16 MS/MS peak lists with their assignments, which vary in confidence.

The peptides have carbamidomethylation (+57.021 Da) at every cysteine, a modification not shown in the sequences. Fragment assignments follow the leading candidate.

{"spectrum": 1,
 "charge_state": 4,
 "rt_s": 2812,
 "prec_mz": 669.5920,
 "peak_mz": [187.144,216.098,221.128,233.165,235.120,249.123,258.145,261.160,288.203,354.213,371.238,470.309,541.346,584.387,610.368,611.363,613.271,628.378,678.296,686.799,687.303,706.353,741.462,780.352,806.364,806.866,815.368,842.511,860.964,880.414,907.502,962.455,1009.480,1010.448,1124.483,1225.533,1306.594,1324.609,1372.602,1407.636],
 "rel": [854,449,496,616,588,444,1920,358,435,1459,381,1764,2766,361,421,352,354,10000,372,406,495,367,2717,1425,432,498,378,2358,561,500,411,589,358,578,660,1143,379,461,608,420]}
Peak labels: none made
Assignment: none found

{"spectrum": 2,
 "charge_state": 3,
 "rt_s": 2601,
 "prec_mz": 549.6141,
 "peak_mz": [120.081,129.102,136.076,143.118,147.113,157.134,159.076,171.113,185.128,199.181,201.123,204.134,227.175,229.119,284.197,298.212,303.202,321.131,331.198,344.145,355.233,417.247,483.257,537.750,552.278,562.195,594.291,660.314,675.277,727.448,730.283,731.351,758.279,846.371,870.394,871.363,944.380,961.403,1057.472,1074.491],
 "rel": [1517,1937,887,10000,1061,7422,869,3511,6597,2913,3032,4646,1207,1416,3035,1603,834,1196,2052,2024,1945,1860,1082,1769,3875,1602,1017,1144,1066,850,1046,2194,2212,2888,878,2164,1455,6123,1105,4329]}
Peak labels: none made
Assignment: no reliable match

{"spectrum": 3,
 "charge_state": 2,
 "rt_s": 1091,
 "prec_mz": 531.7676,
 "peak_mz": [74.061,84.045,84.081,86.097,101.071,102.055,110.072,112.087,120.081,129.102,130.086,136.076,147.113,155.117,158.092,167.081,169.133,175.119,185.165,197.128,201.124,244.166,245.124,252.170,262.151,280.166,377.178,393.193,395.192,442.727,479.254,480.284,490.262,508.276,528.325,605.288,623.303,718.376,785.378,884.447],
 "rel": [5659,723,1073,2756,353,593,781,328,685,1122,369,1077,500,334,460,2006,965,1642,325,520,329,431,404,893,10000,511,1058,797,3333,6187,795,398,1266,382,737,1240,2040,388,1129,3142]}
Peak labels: none made
Assignment: unassigned

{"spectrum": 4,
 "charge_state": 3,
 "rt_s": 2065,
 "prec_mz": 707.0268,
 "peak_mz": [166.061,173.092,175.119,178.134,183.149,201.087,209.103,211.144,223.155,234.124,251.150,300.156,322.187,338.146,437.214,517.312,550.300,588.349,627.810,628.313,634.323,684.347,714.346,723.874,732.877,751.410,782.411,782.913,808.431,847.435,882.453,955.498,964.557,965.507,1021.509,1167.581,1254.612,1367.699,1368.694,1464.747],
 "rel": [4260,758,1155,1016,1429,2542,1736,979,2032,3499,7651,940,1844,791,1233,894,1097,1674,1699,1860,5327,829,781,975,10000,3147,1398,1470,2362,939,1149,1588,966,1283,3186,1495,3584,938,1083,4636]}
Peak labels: none made
Assignment: none found

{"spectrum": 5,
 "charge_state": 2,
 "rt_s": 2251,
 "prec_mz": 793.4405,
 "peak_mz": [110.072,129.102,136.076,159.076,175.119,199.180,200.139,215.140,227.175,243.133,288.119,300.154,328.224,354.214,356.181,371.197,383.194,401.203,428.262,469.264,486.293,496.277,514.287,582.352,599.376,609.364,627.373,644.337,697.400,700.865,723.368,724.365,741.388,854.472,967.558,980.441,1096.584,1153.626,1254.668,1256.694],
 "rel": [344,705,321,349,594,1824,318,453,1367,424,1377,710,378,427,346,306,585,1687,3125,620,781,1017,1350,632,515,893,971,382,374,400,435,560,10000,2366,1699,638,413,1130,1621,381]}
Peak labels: none made
Assignment: no reliable match

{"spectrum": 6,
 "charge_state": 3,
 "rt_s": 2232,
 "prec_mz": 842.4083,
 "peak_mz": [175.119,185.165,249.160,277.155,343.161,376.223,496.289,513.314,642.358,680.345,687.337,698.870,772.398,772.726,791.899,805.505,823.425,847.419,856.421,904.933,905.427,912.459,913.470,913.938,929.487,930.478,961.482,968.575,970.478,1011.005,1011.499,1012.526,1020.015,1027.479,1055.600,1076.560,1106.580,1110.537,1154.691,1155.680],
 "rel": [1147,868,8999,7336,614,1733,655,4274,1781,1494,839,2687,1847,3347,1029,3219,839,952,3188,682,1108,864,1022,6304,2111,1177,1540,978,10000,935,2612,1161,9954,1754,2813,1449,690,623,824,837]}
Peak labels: none made
Assignment: unidentified

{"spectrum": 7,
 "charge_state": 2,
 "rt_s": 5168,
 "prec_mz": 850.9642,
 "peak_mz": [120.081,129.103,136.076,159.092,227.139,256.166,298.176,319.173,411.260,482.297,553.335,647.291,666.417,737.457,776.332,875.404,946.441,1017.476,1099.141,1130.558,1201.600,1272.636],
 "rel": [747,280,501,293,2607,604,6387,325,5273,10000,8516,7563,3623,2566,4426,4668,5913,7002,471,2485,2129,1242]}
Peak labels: none made
Assignment: unidentified

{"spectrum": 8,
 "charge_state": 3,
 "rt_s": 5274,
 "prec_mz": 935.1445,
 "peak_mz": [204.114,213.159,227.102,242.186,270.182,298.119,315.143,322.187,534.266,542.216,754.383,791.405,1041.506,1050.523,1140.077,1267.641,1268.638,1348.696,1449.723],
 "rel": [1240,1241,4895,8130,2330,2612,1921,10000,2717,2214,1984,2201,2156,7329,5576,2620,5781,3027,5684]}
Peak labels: none made
Assignment: unassigned

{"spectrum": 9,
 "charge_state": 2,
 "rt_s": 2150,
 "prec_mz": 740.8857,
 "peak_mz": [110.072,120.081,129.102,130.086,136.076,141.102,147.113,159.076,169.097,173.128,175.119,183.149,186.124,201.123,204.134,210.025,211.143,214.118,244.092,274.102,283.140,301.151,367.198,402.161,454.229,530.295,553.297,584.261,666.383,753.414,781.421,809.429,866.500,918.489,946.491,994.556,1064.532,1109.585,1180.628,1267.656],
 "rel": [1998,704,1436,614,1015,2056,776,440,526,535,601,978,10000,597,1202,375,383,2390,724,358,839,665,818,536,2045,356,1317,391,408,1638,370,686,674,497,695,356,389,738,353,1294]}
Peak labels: none made
Assignment: no confident match

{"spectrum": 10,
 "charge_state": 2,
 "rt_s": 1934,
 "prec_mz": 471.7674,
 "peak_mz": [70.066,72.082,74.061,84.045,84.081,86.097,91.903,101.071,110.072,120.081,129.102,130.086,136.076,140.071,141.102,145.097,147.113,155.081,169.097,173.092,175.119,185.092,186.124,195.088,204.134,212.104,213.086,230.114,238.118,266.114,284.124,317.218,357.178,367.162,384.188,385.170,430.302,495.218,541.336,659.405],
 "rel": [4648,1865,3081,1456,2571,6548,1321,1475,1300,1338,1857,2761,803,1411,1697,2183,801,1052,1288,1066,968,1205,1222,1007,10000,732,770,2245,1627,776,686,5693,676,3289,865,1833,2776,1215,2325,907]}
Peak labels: none made
Assignment: unidentified

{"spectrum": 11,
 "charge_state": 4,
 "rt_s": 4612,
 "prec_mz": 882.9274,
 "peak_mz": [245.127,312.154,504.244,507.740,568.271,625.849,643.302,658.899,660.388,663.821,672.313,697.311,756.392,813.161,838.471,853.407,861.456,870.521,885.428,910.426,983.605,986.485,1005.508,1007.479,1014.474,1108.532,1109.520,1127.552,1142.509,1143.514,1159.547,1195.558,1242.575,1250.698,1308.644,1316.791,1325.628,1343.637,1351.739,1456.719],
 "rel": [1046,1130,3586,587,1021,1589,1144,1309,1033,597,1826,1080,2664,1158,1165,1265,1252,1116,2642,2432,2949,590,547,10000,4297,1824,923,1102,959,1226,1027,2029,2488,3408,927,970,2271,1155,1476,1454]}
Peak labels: none made
Assignment: unknown

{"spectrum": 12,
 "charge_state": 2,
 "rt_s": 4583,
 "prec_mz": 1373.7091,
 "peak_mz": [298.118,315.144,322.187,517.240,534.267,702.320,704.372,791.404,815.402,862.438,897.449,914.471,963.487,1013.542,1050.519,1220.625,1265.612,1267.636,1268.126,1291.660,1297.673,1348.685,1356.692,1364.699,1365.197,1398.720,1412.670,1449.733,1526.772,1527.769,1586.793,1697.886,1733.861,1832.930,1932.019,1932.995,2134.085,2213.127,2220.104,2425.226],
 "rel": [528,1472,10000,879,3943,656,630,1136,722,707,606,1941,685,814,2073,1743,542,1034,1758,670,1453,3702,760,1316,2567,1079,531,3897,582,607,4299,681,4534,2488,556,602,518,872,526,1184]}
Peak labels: none made
Assignment: none found

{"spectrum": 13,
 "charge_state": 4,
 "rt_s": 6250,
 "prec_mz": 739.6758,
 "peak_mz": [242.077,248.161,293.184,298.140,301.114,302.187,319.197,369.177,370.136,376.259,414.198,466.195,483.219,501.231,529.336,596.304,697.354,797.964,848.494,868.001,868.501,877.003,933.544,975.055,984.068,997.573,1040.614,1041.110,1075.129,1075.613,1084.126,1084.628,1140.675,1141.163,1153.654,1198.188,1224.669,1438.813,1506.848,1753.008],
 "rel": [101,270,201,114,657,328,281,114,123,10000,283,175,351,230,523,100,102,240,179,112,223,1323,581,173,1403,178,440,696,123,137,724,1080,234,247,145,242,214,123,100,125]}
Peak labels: none made
Assignment: unknown

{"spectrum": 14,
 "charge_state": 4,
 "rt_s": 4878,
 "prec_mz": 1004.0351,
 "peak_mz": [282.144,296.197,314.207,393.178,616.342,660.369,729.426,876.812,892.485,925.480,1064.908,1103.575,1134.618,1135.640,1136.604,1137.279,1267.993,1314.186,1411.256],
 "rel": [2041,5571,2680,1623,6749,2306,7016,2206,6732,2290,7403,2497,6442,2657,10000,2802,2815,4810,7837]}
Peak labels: none made
Assignment: no peptide assigned

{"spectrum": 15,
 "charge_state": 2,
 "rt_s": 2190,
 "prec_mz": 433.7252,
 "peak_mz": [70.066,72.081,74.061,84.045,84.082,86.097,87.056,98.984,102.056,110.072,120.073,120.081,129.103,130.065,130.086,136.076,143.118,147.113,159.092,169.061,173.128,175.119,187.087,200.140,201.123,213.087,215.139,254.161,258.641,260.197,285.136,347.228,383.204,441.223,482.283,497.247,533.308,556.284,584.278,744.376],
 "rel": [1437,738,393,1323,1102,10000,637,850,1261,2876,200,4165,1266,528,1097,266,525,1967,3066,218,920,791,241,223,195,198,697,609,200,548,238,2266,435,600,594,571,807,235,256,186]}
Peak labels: none made
Assignment: no peptide assigned

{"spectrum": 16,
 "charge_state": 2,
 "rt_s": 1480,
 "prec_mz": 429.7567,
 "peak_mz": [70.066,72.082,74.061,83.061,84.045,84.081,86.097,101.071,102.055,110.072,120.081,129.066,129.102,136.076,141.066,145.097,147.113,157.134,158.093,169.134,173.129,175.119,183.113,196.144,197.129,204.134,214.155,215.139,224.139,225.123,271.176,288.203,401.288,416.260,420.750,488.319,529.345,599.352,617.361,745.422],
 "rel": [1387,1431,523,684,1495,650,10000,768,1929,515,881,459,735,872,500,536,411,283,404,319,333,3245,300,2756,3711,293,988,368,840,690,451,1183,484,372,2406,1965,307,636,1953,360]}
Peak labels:
- 86.097: Imm-L/I
- 175.119: y1
- 420.750: parent-H2O++
- 488.319: y4
- 617.361: y5
- 102.055: Imm-E
- 84.045: Imm-E-H2O
- 288.203: y2
- 214.155: a2
- 224.139: b2-H2O
- 101.071: a1
- 225.123: b2-NH3
- 599.352: y5-H2O
- 401.288: y3
- 271.176: y2-NH3
- 158.093: y1-NH3
Assignment: QLESLIR (0.95)
Matched intensity: 61% | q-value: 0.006

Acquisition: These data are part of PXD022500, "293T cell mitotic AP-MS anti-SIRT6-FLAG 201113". The sample originates from Homo sapiens. Sample details: strain: HEK293T; material: cells; treatment: paclitaxel (mitotic arrest); time: mitosis; medium: DMEM with 10% fetal bovine serum; extract: anti-FLAG immunoprecipitation, in-gel digest. Proteolysis: trypsin. Spectra were recorded on Q Exactive HF using HCD fragmentation.